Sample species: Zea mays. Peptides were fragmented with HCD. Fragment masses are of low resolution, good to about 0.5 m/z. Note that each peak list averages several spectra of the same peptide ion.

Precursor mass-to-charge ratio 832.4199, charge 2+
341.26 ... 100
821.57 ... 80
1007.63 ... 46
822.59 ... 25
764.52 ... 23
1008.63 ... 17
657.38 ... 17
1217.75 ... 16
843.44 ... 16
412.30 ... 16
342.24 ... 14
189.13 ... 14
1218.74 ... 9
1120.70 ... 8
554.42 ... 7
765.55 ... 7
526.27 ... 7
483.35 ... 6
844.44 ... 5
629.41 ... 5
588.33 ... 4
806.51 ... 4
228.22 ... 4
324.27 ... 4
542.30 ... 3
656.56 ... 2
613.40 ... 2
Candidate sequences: {"SEDDPLWGPIAAAPPK": 0.99}
Chemical formula: C76H114N18O24; Matched intensity: 93%; Backbone bonds with an ion: 9 of 15
Peak labels: 341.26: y3, 821.57: y9, 1007.63: y10, 822.59: y9 isotope, 764.52: y8, 1008.63: y10 isotope, 657.38: b6, 1217.75: y12, 843.44: b7, 412.30: y4, 189.13: a2, 1218.74: y12 isotope, 1120.70: y11, 554.42: y6, 765.55: y8 isotope, 526.27: b5-H2O, 483.35: y5, 844.44: b7 isotope, 629.41: a6, 324.27: y3-NH3